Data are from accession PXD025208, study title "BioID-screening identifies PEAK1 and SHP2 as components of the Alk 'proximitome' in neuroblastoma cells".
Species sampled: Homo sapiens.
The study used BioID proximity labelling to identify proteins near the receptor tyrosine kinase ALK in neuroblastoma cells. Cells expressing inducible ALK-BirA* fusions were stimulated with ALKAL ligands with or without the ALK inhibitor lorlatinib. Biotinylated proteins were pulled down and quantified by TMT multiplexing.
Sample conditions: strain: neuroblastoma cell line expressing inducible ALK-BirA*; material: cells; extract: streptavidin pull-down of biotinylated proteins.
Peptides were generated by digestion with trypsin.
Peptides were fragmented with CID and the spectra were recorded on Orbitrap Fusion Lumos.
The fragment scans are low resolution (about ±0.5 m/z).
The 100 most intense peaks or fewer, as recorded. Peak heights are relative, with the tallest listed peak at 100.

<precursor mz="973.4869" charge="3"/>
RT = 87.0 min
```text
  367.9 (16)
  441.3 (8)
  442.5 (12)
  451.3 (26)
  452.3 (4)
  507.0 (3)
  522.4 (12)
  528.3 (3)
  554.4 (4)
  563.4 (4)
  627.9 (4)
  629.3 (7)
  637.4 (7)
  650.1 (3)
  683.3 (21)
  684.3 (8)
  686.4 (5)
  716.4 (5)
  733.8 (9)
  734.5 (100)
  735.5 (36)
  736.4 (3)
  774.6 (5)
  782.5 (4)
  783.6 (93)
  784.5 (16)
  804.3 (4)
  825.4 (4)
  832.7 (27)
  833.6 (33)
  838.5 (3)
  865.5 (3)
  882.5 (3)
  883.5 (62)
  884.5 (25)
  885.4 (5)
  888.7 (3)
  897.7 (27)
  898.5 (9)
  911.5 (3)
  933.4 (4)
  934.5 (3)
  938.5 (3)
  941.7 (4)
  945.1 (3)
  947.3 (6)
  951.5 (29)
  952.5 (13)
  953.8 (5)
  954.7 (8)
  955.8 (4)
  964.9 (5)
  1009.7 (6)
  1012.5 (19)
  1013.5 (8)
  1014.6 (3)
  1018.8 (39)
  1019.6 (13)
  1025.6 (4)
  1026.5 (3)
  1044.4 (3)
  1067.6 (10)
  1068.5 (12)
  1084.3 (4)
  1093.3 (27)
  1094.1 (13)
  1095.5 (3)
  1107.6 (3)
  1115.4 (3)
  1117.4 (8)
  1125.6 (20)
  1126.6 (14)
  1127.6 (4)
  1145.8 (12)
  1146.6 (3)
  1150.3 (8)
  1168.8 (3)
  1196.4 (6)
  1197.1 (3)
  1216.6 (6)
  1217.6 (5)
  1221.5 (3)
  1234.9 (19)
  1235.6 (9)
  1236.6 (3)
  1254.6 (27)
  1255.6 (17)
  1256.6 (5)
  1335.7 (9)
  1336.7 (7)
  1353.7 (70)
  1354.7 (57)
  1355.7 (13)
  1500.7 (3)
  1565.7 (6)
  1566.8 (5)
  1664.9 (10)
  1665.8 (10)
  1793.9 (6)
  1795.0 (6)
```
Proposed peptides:
1. LEGDLTGPSVGVEVPDVELEC[Methylthio]PDAK[TMTpro] | 0.98
Modifications: methylthio (MMTS) blocking on C21 and a TMTpro tag on K25; Chemical formula: C119[13C]7H205N27[15N]2O45S2; Calculated mass: 2917.4261 Da; Bonds covered: 11 of 24; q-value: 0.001; Source protein: Neuroblast differentiation-associated protein AHNAK (AHNAK, Q09666); Organism: Homo sapiens; Observed mass: 2917.439 Da
Fragment assignments:
y4	734.5
b16++	783.6
y9 or b14	1353.7
y5	883.5
b20++	1018.8
y4 iso1	735.5
b10-H2O	951.5
y13++ or b18++	897.7
b21++	1093.3
y12++ or b17++	832.7
y8 or b13	1254.6
y1	451.3
y5 iso1	884.5
y7 or b12	1125.6
y6	1012.5
b24++	1234.9
y4++	367.9
b10-H2O iso1	952.5
y5++	442.5
y17++	1068.5
y19++	1145.8
y2	522.4
y12 or b17	1664.9
y9-H2O or b14-H2O	1335.7
y6 iso1	1013.5
y3	637.4
b6	629.3
y20++	1196.4
y4-H2O	716.4
b7	686.4
y1 iso1	452.3
b19-H2O++	945.1
y5-H2O	865.5
b5	528.3